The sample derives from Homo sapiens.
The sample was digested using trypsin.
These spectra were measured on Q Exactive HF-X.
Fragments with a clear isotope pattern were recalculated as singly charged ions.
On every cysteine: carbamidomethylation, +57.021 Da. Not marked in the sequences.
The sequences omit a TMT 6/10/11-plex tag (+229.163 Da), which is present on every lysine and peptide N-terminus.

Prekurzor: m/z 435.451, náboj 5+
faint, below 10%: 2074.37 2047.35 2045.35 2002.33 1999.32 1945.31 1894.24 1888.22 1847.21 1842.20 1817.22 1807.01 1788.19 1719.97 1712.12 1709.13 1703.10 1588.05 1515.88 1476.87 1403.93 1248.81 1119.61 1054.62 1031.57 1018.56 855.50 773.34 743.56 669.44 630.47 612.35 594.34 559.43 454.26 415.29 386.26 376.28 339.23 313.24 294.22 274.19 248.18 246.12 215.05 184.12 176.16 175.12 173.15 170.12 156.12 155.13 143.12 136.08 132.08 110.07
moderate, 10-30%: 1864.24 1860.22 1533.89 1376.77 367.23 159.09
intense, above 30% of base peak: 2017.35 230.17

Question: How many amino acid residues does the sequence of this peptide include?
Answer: 12 residues long.

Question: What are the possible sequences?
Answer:
* HSWGKTYGEHKR [0.99]

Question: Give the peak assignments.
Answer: {"110.07": "imm H", "136.08": "imm Y", "159.09": "imm W", "175.12": "y1", "184.12": "b1(2+)", "230.17": "intact tag", "339.23": "a1", "367.23": "b1", "454.26": "b2", "612.35": "a3", "669.44": "y3", "855.50": "y5", "1018.56": "y6", "1054.62": "b5", "1119.61": "y7", "1476.87": "y8", "1515.88": "y9-H2O", "1533.89": "y9", "1719.97": "y10", "1807.01": "y11"}

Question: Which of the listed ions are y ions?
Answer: y1, y3, y5, y6, y7, y8, y9, y10 and y11.

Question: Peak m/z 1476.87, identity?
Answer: The peak at m/z 1476.87 is the ion y8, which here means the last 8 residues (KTYGEHKR), charge 1+.

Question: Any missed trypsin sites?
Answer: The count is 2, after K5 and K11.